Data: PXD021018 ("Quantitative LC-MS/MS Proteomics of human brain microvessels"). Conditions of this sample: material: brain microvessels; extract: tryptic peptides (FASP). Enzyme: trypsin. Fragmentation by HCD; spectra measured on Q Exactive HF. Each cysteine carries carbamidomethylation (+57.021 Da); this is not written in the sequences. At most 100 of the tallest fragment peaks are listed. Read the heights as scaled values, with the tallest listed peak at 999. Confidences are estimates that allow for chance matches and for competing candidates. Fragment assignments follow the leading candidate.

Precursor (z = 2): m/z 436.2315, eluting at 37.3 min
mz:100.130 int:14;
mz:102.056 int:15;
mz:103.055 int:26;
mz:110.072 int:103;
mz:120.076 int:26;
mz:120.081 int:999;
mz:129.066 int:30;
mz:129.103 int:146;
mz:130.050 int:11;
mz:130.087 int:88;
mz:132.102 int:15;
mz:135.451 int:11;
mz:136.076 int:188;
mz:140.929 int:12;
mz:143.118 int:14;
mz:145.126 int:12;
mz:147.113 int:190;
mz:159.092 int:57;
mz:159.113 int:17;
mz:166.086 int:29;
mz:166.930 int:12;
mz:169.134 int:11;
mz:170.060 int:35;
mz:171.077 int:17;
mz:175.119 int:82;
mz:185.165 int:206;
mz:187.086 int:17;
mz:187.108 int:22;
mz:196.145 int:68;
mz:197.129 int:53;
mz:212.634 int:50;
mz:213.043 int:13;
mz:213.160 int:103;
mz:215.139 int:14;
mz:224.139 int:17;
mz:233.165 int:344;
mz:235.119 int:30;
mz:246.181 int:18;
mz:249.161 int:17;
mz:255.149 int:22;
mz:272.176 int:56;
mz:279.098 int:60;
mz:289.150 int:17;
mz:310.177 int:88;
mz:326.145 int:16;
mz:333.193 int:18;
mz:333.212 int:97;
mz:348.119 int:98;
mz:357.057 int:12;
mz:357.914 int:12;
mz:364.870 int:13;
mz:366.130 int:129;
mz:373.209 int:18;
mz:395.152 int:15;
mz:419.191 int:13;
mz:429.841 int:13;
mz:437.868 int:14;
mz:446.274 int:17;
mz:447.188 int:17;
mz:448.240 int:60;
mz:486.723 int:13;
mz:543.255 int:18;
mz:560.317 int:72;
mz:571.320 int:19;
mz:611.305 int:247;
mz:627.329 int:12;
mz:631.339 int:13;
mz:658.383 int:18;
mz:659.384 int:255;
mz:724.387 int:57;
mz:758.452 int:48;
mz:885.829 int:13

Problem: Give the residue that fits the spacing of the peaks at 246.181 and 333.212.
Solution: A difference of 87.031 is observed; it matches serine (S), residue mass 87.032.

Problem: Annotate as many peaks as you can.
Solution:
- 120.08: imm. F
- 129.10: y(1)-H2O+
- 130.09: y(1)-NH3+
- 136.08: imm. Y
- 147.11: y(1)+
- 159.11: int(SV-CO)
- 187.11: int(SV)
- 233.17: a(2)+
- 246.18: y(2)+
- 279.10: int(YD)
- 333.21: y(3)+
- 348.12: int(YDS-H2O)
- 366.13: int(YDS)
- 448.24: y(4)+
- 611.31: y(5)+
- 724.39: y(6)+

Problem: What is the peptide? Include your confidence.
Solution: FIYDSVK
Reliability: secure, 99%

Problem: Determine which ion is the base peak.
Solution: m/z 120.081 is due to imm. F, that is, the immonium ion of phenylalanine.